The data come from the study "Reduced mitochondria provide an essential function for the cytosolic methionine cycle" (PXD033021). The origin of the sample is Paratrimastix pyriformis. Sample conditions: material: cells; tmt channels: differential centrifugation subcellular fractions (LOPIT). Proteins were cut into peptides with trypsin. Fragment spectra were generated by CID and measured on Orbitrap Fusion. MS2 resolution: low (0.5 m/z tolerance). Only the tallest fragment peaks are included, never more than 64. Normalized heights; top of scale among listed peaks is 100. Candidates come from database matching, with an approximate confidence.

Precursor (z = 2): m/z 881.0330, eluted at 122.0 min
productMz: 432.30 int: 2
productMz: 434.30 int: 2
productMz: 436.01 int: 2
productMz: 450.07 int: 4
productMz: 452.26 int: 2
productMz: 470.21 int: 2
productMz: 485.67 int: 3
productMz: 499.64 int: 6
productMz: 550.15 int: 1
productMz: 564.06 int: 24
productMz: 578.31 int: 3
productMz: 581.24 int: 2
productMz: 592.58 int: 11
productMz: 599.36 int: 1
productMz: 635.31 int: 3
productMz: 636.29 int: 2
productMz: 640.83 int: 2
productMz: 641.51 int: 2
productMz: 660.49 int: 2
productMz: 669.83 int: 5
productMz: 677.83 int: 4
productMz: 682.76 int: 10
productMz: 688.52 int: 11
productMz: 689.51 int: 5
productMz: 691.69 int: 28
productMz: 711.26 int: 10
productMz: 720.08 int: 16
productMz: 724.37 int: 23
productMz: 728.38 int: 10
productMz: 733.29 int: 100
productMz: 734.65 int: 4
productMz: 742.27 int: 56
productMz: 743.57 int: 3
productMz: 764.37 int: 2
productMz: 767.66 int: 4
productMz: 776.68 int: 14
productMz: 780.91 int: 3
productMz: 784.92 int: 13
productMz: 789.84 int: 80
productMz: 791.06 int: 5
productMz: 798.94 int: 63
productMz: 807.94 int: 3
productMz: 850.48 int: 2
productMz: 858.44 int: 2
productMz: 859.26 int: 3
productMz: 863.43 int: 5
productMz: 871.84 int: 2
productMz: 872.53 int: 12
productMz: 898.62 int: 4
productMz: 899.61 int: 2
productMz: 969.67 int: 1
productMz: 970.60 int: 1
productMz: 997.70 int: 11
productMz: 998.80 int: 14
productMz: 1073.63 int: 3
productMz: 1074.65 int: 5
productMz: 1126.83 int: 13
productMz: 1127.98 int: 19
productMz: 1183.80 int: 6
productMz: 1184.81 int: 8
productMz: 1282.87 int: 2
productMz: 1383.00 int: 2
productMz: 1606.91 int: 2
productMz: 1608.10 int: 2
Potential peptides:
1. (tmt)-TK(tmt)PLVEGPTTLF (0.99)
Mods: a TMT 6/10/11-plex tag on the N-terminus and a TMT 6/10/11-plex tag on K2
Formula: C77[13C]8H139N15[15N]2O22
Calculated mass: 1760.0490 Da
Mass error: +1.4 ppm
Intensity explained: 38%
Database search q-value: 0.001
Source protein: C2H2-type domain-containing protein (PAPYR_4384, A0ABQ8UMF1)
Location: 34-45
Protein's organism: Paratrimastix pyriformis
Precursor neutral mass: 1760.051 Da
Termini: one end was not made by the enzyme
Peaks accounted for:
productMz: 432.30 int: 2 assignment: unknown
productMz: 434.30 int: 2 assignment: unknown
productMz: 436.01 int: 2 assignment: unknown
productMz: 450.07 int: 4 assignment: unknown
productMz: 452.26 int: 2 assignment: unknown
productMz: 470.21 int: 2 assignment: unknown
productMz: 485.67 int: 3 assignment: unknown
productMz: 499.64 int: 6 assignment: unknown
productMz: 550.15 int: 1 assignment: unknown
productMz: 564.06 int: 24 assignment: b6++
productMz: 578.31 int: 3 assignment: y5+
productMz: 581.24 int: 2 assignment: unknown
productMz: 592.58 int: 11 assignment: b7++
productMz: 599.36 int: 1 assignment: unknown
productMz: 635.31 int: 3 assignment: y6+
productMz: 636.29 int: 2 assignment: unknown
productMz: 640.83 int: 2 assignment: unknown
productMz: 641.51 int: 2 assignment: unknown
productMz: 660.49 int: 2 assignment: a2+
productMz: 669.83 int: 5 assignment: unknown
productMz: 677.83 int: 4 assignment: unknown
productMz: 682.76 int: 10 assignment: unknown
productMz: 688.52 int: 11 assignment: b2+
productMz: 689.51 int: 5 assignment: b2+ M+1
productMz: 691.69 int: 28 assignment: b9++
productMz: 711.26 int: 10 assignment: unknown
productMz: 720.08 int: 16 assignment: unknown
productMz: 724.37 int: 23 assignment: unknown
productMz: 728.38 int: 10 assignment: unknown
productMz: 733.29 int: 100 assignment: unknown
productMz: 734.65 int: 4 assignment: unknown
productMz: 742.27 int: 56 assignment: b10++
productMz: 743.57 int: 3 assignment: unknown
productMz: 764.37 int: 2 assignment: y7+
productMz: 767.66 int: 4 assignment: b3-H2O+
productMz: 776.68 int: 14 assignment: unknown
productMz: 780.91 int: 3 assignment: unknown
productMz: 784.92 int: 13 assignment: unknown
productMz: 789.84 int: 80 assignment: unknown
productMz: 791.06 int: 5 assignment: unknown
productMz: 798.94 int: 63 assignment: b11++
productMz: 807.94 int: 3 assignment: unknown
productMz: 850.48 int: 2 assignment: unknown
productMz: 858.44 int: 2 assignment: unknown
productMz: 859.26 int: 3 assignment: unknown
productMz: 863.43 int: 5 assignment: y8+
productMz: 871.84 int: 2 assignment: unknown
productMz: 872.53 int: 12 assignment: unknown
productMz: 898.62 int: 4 assignment: b4+
productMz: 899.61 int: 2 assignment: b4+ M+1
productMz: 969.67 int: 1 assignment: unknown
productMz: 970.60 int: 1 assignment: unknown
productMz: 997.70 int: 11 assignment: b5+
productMz: 998.80 int: 14 assignment: unknown
productMz: 1073.63 int: 3 assignment: y10+
productMz: 1074.65 int: 5 assignment: unknown
productMz: 1126.83 int: 13 assignment: b6+
productMz: 1127.98 int: 19 assignment: unknown
productMz: 1183.80 int: 6 assignment: b7+
productMz: 1184.81 int: 8 assignment: unknown
productMz: 1282.87 int: 2 assignment: unknown
productMz: 1383.00 int: 2 assignment: unknown
productMz: 1606.91 int: 2 assignment: unknown
productMz: 1608.10 int: 2 assignment: unknown